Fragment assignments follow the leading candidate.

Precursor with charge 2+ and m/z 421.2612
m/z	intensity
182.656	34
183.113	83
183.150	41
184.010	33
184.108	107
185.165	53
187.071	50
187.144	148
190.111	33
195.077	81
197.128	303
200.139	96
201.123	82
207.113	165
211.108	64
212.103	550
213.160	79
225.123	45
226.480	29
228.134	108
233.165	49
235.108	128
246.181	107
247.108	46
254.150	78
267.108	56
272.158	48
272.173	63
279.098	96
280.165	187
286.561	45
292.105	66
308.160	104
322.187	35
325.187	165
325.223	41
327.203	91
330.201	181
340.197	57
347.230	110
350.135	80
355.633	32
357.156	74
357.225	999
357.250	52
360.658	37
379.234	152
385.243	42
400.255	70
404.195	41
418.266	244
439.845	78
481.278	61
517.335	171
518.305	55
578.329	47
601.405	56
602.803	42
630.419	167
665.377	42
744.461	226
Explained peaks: a2 = 184.108, b2-NH3 = 195.077, y4-NH3 2+ = 201.123, b2 = 212.103, y2 = 246.181, internal VAT-H2O = 254.150, internal VAT = 272.158, b3-NH3 = 308.160, b3 = 325.187, internal NLV = 327.203, y3-NH3 = 330.201, y3 = 347.230, internal LVAT = 385.243, y4-H2O = 400.255, y4 = 418.266, y5 = 517.335, b6-H2O = 578.329, y6 = 630.419, y7 = 744.461
Suggested sequence: PNLVATVK, probability 0.99
Elemental formula: C38H68N10O11; Precursor mass error: +1.1 ppm; Intensity explained: 40%; Bonds covered: 6 of 7; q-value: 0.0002; Organism: Chlorobaculum tepidum; Neutral mass: 840.508 Da; Termini: one end was not made by the enzyme; Residues the ladder does not order: V7-K8

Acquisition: Organism: Chlorobaculum tepidum TLS. Experimental condition: material: whole cell lysate; time: 40 hours post incubation. Digestion of the proteins employed trypsin. Dissociation method: HCD.